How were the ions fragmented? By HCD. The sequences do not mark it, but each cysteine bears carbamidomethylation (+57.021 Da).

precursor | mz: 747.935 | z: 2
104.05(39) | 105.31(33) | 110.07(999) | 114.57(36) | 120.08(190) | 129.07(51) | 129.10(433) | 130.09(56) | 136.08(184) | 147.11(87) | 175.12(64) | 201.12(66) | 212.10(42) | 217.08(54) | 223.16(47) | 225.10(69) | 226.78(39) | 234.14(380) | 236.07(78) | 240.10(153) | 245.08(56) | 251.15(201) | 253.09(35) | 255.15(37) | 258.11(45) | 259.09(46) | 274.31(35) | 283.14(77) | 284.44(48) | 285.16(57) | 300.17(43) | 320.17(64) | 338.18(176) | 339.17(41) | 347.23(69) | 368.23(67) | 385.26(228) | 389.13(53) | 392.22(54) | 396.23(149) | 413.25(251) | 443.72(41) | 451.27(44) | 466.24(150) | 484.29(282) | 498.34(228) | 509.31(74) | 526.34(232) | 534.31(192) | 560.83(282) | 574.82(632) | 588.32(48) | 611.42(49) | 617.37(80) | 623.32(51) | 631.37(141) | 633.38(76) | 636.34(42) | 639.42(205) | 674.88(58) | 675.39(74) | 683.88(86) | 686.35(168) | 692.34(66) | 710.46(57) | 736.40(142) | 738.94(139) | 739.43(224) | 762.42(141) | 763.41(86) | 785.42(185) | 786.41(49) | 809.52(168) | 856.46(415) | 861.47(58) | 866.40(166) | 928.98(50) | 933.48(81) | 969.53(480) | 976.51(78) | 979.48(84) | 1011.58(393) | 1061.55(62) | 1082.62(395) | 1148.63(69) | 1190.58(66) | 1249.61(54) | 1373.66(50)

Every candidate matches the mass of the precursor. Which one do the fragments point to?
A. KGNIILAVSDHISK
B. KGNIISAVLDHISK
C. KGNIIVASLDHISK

KGNIILAVSDHISK, option A.

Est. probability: 99%
Ion assignments:
147.11  y1 +K
234.14  y2 +S
347.23  y3 +I
484.29  y4 +H
686.35  y6 +SD
785.42  y7 +V
856.46  y8 +A
969.53  y9 +L
1082.62  y10 +I
683.88  y13²⁺ +GNI
300.17  b3 +KGN
413.25  b4 +I
526.34  b5 +I
639.42  b6 +L
710.46  b7 +A
809.52  b8 +V
1011.58  b10 +SD
1148.63  b11 +H
574.82  b11²⁺
631.37  b12²⁺ +I
674.88  b13²⁺ +S
129.10  y1-H2O
130.09  y1-NH3
675.39  y13-NH3²⁺
283.14  b3-NH3
396.23  b4-NH3
509.31  b5-NH3
385.26  a4
498.34  a5
738.94  precursor-H2O²⁺
739.43  precursor-NH3²⁺
201.12  internal IS
223.16  internal HI-CO
225.10  internal DH-CO
251.15  internal HI
253.09  internal DH
285.16  internal GNI
320.17  internal HIS-H2O
338.18  internal HIS
110.07  H immonium